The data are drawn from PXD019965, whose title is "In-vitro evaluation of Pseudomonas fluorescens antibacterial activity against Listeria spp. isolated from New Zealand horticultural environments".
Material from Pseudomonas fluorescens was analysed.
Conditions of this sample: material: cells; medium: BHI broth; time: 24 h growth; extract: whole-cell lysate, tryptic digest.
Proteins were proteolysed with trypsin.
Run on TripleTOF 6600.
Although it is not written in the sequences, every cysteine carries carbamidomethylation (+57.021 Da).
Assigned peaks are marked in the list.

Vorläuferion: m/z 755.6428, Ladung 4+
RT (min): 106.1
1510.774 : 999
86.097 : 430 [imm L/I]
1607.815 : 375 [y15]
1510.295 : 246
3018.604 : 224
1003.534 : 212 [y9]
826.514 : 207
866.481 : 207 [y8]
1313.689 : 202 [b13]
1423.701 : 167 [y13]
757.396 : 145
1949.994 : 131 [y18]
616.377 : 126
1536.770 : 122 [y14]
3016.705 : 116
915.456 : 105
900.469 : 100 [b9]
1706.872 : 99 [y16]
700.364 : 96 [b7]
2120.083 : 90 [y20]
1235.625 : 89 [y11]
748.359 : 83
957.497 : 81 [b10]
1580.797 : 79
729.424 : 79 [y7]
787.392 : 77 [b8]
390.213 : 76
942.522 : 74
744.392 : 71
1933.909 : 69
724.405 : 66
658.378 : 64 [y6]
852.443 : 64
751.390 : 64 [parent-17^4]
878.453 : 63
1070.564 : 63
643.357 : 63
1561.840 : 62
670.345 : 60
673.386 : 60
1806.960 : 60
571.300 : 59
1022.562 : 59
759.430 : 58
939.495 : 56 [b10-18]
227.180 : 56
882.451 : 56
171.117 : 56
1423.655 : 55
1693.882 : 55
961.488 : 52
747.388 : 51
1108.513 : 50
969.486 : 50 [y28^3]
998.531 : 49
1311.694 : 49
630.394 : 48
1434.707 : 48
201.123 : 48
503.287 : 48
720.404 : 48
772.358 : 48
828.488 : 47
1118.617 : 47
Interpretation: IGVEGPFSIGLNEVAIGMTMHHAGIELAR
Match probability: 0.99
Runners-up: none
Modifications: none
Calculated mass: 3018.5419 Da
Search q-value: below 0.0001
Residues the ladder does not order: G2-F7, N12-E13, G17-M18, T19-M20, G24-R29